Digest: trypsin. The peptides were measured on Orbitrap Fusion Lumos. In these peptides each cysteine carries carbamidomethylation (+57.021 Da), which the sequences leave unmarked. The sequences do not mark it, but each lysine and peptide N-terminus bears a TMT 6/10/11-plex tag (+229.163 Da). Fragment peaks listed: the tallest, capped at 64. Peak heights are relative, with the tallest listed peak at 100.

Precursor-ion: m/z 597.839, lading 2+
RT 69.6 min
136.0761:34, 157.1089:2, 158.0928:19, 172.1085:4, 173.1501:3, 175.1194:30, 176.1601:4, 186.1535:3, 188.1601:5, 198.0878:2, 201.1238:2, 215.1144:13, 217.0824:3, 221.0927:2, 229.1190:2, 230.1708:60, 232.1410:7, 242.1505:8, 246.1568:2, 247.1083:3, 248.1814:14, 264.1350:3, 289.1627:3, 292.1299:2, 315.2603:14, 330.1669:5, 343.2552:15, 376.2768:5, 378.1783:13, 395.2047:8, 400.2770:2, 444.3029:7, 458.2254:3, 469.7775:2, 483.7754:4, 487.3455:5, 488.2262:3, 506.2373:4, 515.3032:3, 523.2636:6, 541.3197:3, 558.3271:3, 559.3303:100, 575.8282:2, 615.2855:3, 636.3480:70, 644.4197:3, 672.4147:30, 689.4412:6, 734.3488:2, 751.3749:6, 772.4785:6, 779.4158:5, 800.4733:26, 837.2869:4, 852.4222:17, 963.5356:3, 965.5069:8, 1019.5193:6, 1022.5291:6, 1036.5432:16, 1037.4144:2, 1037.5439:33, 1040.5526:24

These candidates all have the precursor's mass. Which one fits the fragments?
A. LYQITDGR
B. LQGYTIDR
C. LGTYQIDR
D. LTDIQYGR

D
Tally of matched b and y ions: 5 for A, 3 for B, 4 for C and 13 for D.

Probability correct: 0.99
Labelled peaks: 136.0761: imm(Y) | 157.1089: y1-H2O | 158.0928: y1-NH3 | 175.1194: y1 | 201.1238: internal DI-CO | 215.1144: y2-NH3 | 217.0824: internal TD | 221.0927: internal YG | 229.1190: internal DI | 230.1708: whole tag | 232.1410: y2 | 242.1505: internal IQ | 264.1350: internal QY-CO | 292.1299: internal QY | 315.2603: a1 | 330.1669: internal TDI | 343.2552: b1 | 378.1783: y3-NH3 | 395.2047: y3 | 444.3029: b2 | 458.2254: internal TDIQ | 506.2373: y4-NH3 | 523.2636: y4 | 541.3197: b3-H2O | 559.3303: b3 | 636.3480: y5 | 644.4197: a4 | 672.4147: b4 | 734.3488: y6-NH3 | 751.3749: y6 | 772.4785: a5 | 800.4733: b5 | 852.4222: y7 | 963.5356: b6